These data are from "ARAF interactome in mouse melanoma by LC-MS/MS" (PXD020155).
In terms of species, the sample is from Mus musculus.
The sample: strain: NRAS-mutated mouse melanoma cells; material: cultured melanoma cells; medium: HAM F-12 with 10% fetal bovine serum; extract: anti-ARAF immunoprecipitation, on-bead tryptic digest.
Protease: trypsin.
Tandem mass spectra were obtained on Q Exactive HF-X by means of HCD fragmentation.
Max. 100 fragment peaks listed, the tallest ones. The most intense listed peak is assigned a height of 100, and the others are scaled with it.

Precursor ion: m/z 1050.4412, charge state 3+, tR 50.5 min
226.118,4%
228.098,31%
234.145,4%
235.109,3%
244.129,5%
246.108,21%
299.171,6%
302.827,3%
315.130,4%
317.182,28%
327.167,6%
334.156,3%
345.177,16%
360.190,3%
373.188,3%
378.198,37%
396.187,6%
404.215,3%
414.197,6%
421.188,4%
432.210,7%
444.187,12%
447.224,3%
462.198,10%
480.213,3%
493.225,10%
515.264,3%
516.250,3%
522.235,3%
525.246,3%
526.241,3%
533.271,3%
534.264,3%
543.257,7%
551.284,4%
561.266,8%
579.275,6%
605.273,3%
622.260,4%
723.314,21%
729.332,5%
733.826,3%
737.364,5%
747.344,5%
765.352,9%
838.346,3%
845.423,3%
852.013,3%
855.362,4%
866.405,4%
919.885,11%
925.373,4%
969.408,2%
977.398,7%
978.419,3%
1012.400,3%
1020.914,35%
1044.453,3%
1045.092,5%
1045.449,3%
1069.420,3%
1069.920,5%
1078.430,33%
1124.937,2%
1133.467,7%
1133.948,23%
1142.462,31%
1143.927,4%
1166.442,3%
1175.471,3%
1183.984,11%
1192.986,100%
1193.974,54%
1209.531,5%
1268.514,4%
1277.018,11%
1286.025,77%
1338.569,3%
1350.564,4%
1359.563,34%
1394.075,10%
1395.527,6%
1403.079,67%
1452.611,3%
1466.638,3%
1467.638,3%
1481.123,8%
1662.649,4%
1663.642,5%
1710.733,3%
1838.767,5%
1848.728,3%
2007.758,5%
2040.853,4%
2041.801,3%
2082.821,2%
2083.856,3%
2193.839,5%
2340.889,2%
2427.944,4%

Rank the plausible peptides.
STGVSFWTQDSDENEQERQSDTEDGSSK [secure]

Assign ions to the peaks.
226.12	GVS-H2O internal
228.10	b3-H2O
234.15	y2
235.11	SF internal
244.13	GVS internal
246.11	b3
317.18	a4
327.17	b4-H2O
334.16	FW internal
345.18	b4
360.19	y4-H2O
378.20	y4
404.22	a5
414.20	b5-H2O
421.19	SFW internal
432.21	b5
493.23	y5
522.24	SFWT internal
543.26	EQER internal
551.28	a6
561.27	b6-H2O
579.28	b6
605.27	y11 2+
622.26	y6
723.31	y7
733.83	y13 2+
737.36	a7
747.34	b7-H2O
765.35	b7
838.35	y8
855.36	y15 2+
866.41	b8
919.89	y16 2+
925.37	y9
977.40	y17 2+
1012.40	y18-NH3 2+
1020.91	y18 2+
1044.45	parent-H2O 3+
1069.42	y19-H2O 2+
1069.92	y19-NH3 2+
1078.43	y19 2+
1133.47	y20-H2O 2+
1133.95	y20-NH3 2+
1142.46	y20 2+
1183.98	y21-H2O 2+
1192.99	y21 2+
1209.53	y11
1277.02	y22-H2O 2+
1286.03	y22 2+
1338.57	y12
1350.56	y23-H2O 2+
1359.56	y23 2+
1394.08	y24-H2O 2+
1403.08	y24 2+
1452.61	y25 2+
1466.64	y13
1467.64	y13 iso1
1481.12	y26 2+
1838.77	y16
2040.85	y18